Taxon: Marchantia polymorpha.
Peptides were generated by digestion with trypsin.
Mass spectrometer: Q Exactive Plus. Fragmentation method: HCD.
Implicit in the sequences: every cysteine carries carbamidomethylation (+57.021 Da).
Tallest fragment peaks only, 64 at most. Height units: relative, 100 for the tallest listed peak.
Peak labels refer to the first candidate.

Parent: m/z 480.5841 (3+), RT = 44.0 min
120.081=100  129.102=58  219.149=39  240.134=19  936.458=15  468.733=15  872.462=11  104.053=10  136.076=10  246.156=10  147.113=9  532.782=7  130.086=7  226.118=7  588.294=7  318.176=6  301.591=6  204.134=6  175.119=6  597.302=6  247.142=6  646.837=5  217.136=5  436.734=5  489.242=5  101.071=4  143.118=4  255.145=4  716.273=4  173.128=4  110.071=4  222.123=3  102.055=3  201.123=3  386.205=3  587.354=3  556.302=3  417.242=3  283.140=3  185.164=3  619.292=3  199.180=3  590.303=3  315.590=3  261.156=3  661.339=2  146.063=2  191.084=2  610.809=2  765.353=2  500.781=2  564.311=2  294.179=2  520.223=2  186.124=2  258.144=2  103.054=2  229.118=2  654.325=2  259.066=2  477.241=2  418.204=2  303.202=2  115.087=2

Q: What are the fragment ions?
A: 101.071 [Q immonium] | 102.055 [E immonium] | 104.053 [M immonium] | 120.081 [F immonium] | 129.102 [y1-H2O] | 130.086 [y1-NH3] | 147.113 [y1] | 201.123 [internal VE-CO] | 219.149 [a2] | 226.118 [internal PQ] | 229.118 [internal VE] | 240.134 [internal EK-H2O] | 247.142 [b2] | 258.144 [internal EK] | 261.156 [y2] | 318.176 [y3] | 417.242 [y4] | 436.734 [y8-CH4SO++] | 468.733 [y8++] | 500.781 [y9-CH4SO++] | 520.223 [internal PQM[Oxidation]F] | 532.782 [y9++] | 564.311 [y5] | 588.294 [y10-H2O++] | 590.303 [b10++] | 597.302 [y10++] | 619.292 [internal PQM[Oxidation]FV] | 646.837 [y11++] | 872.462 [y8-CH4SO] | 936.458 [y8]

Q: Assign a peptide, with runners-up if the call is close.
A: FVEKPQM[Oxidation]FVGNK
Est. probability: 99%

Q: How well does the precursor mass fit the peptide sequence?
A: Computed m/z 480.5832, giving +1.8 ppm error.

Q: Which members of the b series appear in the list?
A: b2 and b10.